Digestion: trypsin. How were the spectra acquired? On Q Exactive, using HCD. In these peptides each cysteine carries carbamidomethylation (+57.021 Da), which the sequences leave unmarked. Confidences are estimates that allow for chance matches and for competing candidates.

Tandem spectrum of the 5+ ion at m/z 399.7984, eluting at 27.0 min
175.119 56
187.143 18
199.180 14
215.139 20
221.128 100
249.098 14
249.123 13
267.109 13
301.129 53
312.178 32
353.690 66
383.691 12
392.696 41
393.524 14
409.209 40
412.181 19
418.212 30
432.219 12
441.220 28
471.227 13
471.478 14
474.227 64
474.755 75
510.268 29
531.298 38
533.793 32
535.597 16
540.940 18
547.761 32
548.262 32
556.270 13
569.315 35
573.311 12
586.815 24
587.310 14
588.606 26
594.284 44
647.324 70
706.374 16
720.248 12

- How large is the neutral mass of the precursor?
  Neutral mass: 1993.956 Da; formula: (m/z − 1.00728) × 5.

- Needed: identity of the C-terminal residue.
  Arginine [R].

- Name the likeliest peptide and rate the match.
  LTCRDCQLLEHKEHR
Est. probability: 0.99
Alternatives: none in contention

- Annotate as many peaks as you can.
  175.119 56 y1
187.143 18 a2
199.180 14 n/a
215.139 20 b2
221.128 100 n/a
249.098 14 internal-EH-H2O
249.123 13 n/a
267.109 13 internal-EH
301.129 53 n/a
312.178 32 y2
353.690 66 y5++
383.691 12 n/a
392.696 41 n/a
393.524 14 n/a
409.209 40 y6-H2O++
412.181 19 n/a
418.212 30 y6++
432.219 12 n/a
441.220 28 y3
471.227 13 n/a
471.478 14 n/a
474.227 64 n/a
474.755 75 y7++
510.268 29 n/a
531.298 38 y8++
533.793 32 n/a
535.597 16 n/a
540.940 18 y12+++
547.761 32 n/a
548.262 32 n/a
556.270 13 n/a
569.315 35 y4
573.311 12 n/a
586.815 24 y9-NH3++
587.310 14 n/a
588.606 26 n/a
594.284 44 y13+++
647.324 70 n/a
706.374 16 y5
720.248 12 n/a